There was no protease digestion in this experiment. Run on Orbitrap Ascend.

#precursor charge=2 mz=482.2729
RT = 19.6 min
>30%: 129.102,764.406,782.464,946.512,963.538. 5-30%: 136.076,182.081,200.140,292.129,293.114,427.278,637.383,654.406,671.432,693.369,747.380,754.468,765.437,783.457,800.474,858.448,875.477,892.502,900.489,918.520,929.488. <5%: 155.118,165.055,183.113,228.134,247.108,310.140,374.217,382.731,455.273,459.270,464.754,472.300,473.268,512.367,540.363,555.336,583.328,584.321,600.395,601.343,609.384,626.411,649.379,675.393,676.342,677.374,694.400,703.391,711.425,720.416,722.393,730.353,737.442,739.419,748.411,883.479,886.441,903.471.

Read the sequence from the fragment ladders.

The neutral mass is 962.531 Da for the 2+ precursor at m/z 482.2729.

For the y series, read from the C-terminus and start from water plus a proton (19.018):
y1 182.081: +163.063 = Y
y2 310.140: +128.059 = Q
y 693.369: +383.229 = a gap that this step does not resolve
y 764.406: +71.037 = A
y 892.502: +128.096 = K
What remains between the final y ion and the whole peptide (MH+)? 71.04 = A

For the b series, read from the N-terminus and start from a proton (1.007):
b2 200.140: +199.133 = possibly A + K
b4 427.278: +227.138 = possibly A + R, or L/I + N, or Q + V
b5 540.363: +113.085 = L/I
b6 654.406: +114.043 = N
b7 782.464: +128.058 = Q
End of the b ladder to MH+ - H2O: 163.06 = Y

Given the precursor mass, the b ion at 427.278 and the y ion at 693.369 break bonds that are 156.10 apart: R

It matches AKARLNQY, which is 962.530 Da by calculation. The ladders do not distinguish L from I.

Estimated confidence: confident
Ions assigned:
| m/z | ion |
|---|---|
| 136.076 | imm. Y |
| 182.081 | y1 |
| 183.113 | b2-NH3 |
| 200.140 | b2 |
| 228.134 | int(LN) |
| 292.129 | y2-H2O |
| 293.114 | y2-NH3 |
| 310.140 | y2 |
| 382.731 | b7-H2O^2 |
| 427.278 | b4 |
| 455.273 | int(ARLN) |
| 473.268 | parent-H2O^2 |
| 512.367 | a5 |
| 540.363 | b5 |
| 626.411 | a6 |
| 637.383 | b6-NH3 |
| 654.406 | b6 |
| 676.342 | y5-NH3 |
| 693.369 | y5 |
| 747.380 | y6-NH3 |
| 754.468 | a7 |
| 764.406 | y6 |
| 765.437 | b7-NH3 |
| 782.464 | b7 |
| 875.477 | y7-NH3 |
| 892.502 | y7 |
| 963.538 | parent |